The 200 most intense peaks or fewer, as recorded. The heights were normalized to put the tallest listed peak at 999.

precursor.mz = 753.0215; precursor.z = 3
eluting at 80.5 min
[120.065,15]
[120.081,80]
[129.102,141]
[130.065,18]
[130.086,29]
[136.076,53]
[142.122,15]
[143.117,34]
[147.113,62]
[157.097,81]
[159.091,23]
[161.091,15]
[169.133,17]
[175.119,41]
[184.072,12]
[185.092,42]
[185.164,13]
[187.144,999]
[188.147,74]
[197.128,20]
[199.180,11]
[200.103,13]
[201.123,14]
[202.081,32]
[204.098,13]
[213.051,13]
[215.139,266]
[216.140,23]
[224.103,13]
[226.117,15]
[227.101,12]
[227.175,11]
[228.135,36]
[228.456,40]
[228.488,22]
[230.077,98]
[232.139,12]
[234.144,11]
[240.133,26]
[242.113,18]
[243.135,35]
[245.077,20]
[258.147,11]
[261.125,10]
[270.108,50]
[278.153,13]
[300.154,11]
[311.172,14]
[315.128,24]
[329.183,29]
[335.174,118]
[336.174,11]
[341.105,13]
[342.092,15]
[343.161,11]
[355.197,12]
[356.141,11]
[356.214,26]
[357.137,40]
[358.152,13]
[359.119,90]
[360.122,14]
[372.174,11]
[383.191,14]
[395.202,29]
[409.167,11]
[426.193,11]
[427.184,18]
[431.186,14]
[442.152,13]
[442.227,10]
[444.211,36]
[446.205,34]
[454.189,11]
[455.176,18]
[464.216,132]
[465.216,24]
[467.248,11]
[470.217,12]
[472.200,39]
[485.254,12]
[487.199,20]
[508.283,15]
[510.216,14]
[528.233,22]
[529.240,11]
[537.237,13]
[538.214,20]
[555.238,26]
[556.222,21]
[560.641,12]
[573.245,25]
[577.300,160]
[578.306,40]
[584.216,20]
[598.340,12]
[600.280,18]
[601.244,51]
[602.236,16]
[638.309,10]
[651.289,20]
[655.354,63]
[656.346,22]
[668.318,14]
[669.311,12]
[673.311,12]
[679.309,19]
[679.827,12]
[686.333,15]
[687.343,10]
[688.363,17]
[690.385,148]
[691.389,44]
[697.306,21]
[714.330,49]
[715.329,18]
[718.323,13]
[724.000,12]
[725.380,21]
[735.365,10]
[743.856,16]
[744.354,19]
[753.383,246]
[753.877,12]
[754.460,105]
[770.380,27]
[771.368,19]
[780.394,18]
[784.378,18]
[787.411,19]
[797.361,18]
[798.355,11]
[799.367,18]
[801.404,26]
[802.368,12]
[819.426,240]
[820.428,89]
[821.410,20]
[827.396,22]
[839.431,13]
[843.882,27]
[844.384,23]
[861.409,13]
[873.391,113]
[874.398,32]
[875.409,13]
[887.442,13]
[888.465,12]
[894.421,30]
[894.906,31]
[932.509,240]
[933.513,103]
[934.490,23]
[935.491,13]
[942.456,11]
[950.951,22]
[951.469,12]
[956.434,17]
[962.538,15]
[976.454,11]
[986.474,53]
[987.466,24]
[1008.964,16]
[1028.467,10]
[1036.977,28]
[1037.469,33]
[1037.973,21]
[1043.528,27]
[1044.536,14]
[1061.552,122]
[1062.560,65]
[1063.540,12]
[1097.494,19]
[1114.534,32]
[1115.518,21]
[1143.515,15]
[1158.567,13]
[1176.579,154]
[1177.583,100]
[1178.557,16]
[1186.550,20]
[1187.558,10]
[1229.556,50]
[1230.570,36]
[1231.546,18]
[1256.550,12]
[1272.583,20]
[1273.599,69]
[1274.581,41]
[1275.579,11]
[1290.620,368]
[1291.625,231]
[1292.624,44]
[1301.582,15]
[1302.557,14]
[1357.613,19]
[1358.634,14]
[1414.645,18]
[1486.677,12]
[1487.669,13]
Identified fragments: y1 +R 175.119, y2 +G 232.139, y3 +Y 395.202, y4 +L 508.283, y5 +F 655.354, y6 +D 770.380, y7 +C 873.391, y8 +I 986.474, y9 +Q 1114.534, y10 +D 1229.556, y12 +EK 1486.677, y12++ 743.856, y14++ +AE 843.882, y15++ +T 894.421, y16++ +L 950.951, y18++ +GD 1036.977, b2 +SP 185.092, b3 +G 242.113, b4 +D 357.137, b5 +L 470.217, b10 1028.467, b11 +D 1143.515, b14 +QIC 1487.669, y9-NH3 1097.494, y13-H2O++ 799.367, y16-NH3++ 942.456, b3-H2O 224.103, a2 157.097, a5 442.227, a11 1115.518, immonium F 120.081, immonium Y 136.076, y12++ isotope 744.354, y14++ isotope 844.384, y7 isotope 874.398, y18++ isotope 1037.469, y18++ 2nd isotope 1037.973, y10 isotope 1230.570
Top candidate: SPGDLTAEEKDQICDFLYGR (prob. 0.99)
Chemical formula: C97H149N25O35S
Matched intensity: 15%
Bond coverage: 16 of 19
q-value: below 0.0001
Protein: ATP-dependent DNA helicase Q4 (RECQL4, O94761)
Position in protein: 1039-1058
Taxon: Homo sapiens
Residues the ladder does not order: S1-P2, A7-E8, E9-K10
Probably mixed in: TLNDELEIIEGMK, 2+, precursor 752.88. Ions: y1 147.113, b2 215.139, y2 278.153, b3 329.183, y3 335.174, y4 464.216, b5 573.245, y5 577.300, b6 686.333, y6 690.385, y7 819.426, y8 932.509, y9 1061.552, y10 1176.579, y11 1290.620

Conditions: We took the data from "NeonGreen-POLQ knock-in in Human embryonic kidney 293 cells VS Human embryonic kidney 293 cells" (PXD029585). Biological source: Homo sapiens. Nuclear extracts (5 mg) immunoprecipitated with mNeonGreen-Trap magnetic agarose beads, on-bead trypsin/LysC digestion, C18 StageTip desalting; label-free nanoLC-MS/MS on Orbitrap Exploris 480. Sample details: strain: HEK-293T; material: nuclear extract; extract: mNeonGreen-Trap immunoprecipitation. Protein cleavage by trypsin. Spectra were recorded on Orbitrap Exploris 480 using HCD fragmentation.